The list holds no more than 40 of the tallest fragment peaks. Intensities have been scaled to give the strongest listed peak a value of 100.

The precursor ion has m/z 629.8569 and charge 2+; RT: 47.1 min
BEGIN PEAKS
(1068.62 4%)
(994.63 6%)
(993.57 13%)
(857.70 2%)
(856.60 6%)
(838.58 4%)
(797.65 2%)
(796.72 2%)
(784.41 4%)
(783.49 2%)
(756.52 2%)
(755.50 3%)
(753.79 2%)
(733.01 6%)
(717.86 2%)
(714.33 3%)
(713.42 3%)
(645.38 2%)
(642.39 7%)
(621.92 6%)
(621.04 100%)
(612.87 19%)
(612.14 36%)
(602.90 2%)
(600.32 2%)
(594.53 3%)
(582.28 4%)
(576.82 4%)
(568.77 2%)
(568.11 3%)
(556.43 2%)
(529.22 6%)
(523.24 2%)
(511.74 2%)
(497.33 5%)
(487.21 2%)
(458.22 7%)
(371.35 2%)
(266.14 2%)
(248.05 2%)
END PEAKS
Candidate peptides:
1. QHHTLLASPVR | very high
Modifications: none; Theoretical neutral mass: 1257.6942 Da; Error: +4.0 ppm; Bonds covered: 6 of 10; Measured neutral mass: 1257.699 Da
Peak annotations: 266.14 [b(2)]; 458.22 [y(4)]; 487.21 [b(4)-17]; 497.33 [y(9)^2+]; 529.22 [y(5)]; 600.32 [b(5)-17]; 621.04 [prec-18^2+]; 642.39 [y(6)]; 713.42 [b(6)-17]; 755.50 [y(7)]; 784.41 [b(7)-17]; 838.58 [y(8)-18]; 856.60 [y(8)]; 857.70 [y(8) M+1]; 993.57 [y(9)]; 994.63 [y(9) M+1]

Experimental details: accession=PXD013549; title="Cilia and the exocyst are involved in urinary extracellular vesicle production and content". Material from Canis lupus familiaris was analysed. Sample conditions: strain: MDCK; material: extracellular vesicles from conditioned medium; medium: MEM with 5% exosome-depleted FBS; extract: ultracentrifugation pellet, tryptic digest. Protease used: trypsin. For these measurements the instrument was LTQ Orbitrap Elite. Low-resolution MS/MS; allow 0.5 m/z on fragment masses.